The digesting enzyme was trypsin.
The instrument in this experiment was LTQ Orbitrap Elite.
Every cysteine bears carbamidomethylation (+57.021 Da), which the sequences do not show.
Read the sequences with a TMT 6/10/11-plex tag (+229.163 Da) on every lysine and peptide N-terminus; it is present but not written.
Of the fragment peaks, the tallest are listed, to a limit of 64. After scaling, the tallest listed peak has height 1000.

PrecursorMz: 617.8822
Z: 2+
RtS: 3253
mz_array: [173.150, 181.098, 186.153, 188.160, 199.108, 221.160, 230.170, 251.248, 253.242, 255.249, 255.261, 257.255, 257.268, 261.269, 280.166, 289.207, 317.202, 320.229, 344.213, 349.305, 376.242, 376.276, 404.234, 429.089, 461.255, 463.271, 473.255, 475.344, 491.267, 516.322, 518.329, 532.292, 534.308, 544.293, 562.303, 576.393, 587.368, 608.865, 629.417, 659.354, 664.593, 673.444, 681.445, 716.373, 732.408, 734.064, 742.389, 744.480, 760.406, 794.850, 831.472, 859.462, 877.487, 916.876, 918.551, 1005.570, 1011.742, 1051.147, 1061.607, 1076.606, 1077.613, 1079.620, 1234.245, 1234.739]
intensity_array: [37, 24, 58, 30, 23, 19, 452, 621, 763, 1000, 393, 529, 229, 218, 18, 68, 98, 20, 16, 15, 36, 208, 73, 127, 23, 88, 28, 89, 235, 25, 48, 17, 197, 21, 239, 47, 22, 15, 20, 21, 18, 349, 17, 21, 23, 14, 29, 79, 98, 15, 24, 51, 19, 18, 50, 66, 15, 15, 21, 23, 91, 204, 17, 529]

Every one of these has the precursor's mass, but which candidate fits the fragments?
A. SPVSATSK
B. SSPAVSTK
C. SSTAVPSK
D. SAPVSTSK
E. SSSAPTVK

E; SSSAPTVK.

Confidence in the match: 90%
Peak labels:
ion	m/z
p	1234.739
tag ion	230.170
y4	673.444
b4	562.303
b3	491.267
y1	376.276
a4	534.308
b1	317.202
b6	760.406
y2	475.344
a3	463.271
y5	744.480
b2	404.234
a1	289.207
y7	918.551
y3	576.393
a2	376.242
b6-H2O	742.389
b3-H2O	473.255
a6	732.408
b4-H2O	544.293
b5	659.354
p-H2O^2	608.865